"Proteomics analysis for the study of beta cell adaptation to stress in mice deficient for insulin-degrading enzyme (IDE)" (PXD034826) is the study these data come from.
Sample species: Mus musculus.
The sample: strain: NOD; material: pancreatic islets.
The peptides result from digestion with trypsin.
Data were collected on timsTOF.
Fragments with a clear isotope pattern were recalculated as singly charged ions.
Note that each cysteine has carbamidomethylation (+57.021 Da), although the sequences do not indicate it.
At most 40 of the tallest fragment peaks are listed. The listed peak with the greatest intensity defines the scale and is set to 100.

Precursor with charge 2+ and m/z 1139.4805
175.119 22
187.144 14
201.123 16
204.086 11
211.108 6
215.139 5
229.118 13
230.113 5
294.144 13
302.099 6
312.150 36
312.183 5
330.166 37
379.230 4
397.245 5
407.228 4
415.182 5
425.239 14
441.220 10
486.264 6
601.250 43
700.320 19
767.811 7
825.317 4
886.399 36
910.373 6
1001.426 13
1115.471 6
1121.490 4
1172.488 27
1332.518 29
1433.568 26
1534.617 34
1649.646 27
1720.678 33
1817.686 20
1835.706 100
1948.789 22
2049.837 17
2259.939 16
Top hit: EVTIN(+0.98)ADTTCGNDWVCEHR
Confidence: high, 99%
Other contenders: nothing close
Precursor error: +1.7 ppm; Bond coverage: 16 of 18; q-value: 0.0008; Neutral mass: 2276.946 Da; Order not fixed by the main ion series: E1-V2, E17-H18
Ion assignments: 175.119 [y1] | 187.144 [int. TI-CO] | 201.123 [a2] | 211.108 [b2-H2O] | 215.139 [int. TI] | 229.118 [b2] | 302.099 [int. N(+0.98)AD] | 330.166 [b3] | 415.182 [int. IN(+0.98)AD] | 425.239 [b4-H2O] | 441.220 [y3] | 601.250 [y4] | 700.320 [y5] | 767.811 [y12++] | 825.317 [y13++] | 886.399 [y6] | 1001.426 [y7] | 1115.471 [y8] | 1172.488 [y9] | 1332.518 [y10] | 1433.568 [y11] | 1534.617 [y12] | 1649.646 [y13] | 1720.678 [y14] | 1817.686 [y15-H2O] | 1835.706 [y15] | 1948.789 [y16] | 2049.837 [y17]